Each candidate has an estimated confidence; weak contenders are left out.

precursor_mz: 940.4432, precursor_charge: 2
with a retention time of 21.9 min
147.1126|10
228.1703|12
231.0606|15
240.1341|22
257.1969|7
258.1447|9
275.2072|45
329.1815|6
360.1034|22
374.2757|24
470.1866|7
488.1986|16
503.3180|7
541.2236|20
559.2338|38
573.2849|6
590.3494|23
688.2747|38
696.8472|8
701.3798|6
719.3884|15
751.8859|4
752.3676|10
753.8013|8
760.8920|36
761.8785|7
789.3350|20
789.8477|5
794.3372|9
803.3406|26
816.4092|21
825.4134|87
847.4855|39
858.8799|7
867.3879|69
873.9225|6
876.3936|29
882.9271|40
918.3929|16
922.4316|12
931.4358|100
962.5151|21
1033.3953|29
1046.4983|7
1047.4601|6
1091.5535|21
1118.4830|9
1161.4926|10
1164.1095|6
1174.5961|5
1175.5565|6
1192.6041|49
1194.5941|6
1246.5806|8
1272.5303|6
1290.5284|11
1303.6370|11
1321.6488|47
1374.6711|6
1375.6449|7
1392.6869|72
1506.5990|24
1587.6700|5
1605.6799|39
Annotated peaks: y(1) +K = 147.1126, y(2) +K = 275.2072, y(3) +V = 374.2757, y(4) +E = 503.3180, y(5) +S = 590.3494, y(6) +E = 719.3884, y(7) +K = 847.4855, y(8) +D = 962.5151, y(9) +E = 1091.5535, y(10) +T = 1192.6041, y(11) +E = 1321.6488, y(12) +A = 1392.6869, y(12)++ = 696.8472, y(13)++ +K = 760.8920, y(14)++ +E = 825.4134, y(15)++ +D = 882.9271, b(2) +DD = 231.0606, b(3) +E = 360.1034, b(4) +K = 488.1986, b(5) +A = 559.2338, b(6) +E = 688.2747, b(9) +TED = 1033.3953, b(10) +K = 1161.4926, b(11) +E = 1290.5284, b(13) +SE = 1506.5990, b(13)++ = 753.8013, b(14) +V = 1605.6799, b(14)++ = 803.3406, b(15)++ +K = 867.3879, y(2)-H2O = 257.1969, y(6)-H2O = 701.3798, y(10)-H2O = 1174.5961, y(11)-H2O = 1303.6370, y(12)-H2O = 1374.6711, y(12)-NH3 = 1375.6449, y(13)-H2O++ = 751.8859, y(14)-H2O++ = 816.4092, y(15)-H2O++ = 873.9225, b(4)-H2O = 470.1866, b(5)-H2O = 541.2236, b(11)-H2O = 1272.5303, b(14)-H2O = 1587.6700, b(14)-H2O++ = 794.3372, b(15)-NH3++ = 858.8799, parent-H2O++ = 931.4358, int. VK = 228.1703, int. EK-H2O = 240.1341, int. EK = 258.1447, int. EKA = 329.1815
Peptide: DDEKAETEDKESEVKK
Certainty: confident
Not ruled out: nothing close
Modified residues: none | Formula: C76H126N20O35 | Monoisotopic mass: 1878.8694 Da | Precursor mass error: +1.3 ppm | Intensity explained: 88% | Backbone bonds with an ion: 15 of 15 | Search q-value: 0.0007

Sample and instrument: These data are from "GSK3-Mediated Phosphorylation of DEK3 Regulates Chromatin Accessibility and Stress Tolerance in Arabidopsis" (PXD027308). The biological source of the sample is Arabidopsis thaliana. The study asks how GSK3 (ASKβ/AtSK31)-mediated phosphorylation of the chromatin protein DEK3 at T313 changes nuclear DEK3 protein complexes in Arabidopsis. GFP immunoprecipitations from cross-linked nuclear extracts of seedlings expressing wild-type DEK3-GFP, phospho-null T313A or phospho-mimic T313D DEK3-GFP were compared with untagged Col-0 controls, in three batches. The sample: material: seedling nuclei; time: 10 days old; genotype: DEK3-GFP wild type; treatment: GFP immunoprecipitation; extract: anti-GFP pull-down of cross-linked nuclear extract. Protease: trypsin. Note that the data were acquired on Q Exactive with HCD fragmentation.